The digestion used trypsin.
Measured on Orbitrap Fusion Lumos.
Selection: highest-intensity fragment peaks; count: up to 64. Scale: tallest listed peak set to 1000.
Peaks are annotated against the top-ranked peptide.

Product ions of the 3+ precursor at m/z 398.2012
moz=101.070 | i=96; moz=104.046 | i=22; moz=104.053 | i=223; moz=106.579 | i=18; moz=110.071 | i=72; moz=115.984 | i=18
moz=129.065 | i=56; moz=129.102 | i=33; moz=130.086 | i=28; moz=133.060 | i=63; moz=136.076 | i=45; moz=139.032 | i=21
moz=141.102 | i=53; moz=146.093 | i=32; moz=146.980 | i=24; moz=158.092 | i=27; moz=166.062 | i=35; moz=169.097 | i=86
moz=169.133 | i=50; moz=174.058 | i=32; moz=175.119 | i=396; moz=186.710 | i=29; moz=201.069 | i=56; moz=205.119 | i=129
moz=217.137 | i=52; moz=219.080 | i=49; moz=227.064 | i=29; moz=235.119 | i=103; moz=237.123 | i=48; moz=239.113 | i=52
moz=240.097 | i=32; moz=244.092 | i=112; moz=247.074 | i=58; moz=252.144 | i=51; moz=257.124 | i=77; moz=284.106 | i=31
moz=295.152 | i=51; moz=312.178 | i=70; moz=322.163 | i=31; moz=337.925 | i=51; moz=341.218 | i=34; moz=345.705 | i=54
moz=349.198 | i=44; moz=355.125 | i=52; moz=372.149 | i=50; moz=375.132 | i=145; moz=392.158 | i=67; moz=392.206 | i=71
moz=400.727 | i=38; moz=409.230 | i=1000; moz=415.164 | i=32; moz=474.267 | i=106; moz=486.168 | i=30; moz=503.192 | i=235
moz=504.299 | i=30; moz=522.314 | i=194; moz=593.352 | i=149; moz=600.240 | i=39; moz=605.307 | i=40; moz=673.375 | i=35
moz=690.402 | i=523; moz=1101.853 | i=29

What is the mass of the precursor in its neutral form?
Applying (m/z − 1.00728) × 3 yields 1191.582 Da.

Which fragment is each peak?
175.119 y1 | 312.178 y2 | 409.230 y3 | 205.119 y3^2 | 522.314 y4 | 593.352 y5 | 690.402 y6 | 345.705 y6^2 | 247.074 b2 | 375.132 b3 | 503.192 b4 | 600.240 b5 | 158.092 y1-NH3 | 295.152 y2-NH3 | 392.206 y3-NH3 | 673.375 y6-NH3 | 486.168 b4-NH3 | 219.080 a2 | 141.102 int. PA-CO | 169.097 int. PA | 235.119 int. PH | 244.092 int. DQ | 257.124 int. QQ | 372.149 int. DQQ | 101.070 immonium Q | 104.053 immonium M | 110.071 immonium H

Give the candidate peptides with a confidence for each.
MDQQPALPHR [99%]

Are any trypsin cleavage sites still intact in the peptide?
None were missed.

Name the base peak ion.
The ion observed at m/z 409.230 is y3. It represents the last 3 residues (PHR), charge 1+.

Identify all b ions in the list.
b2, b3, b4 and b5.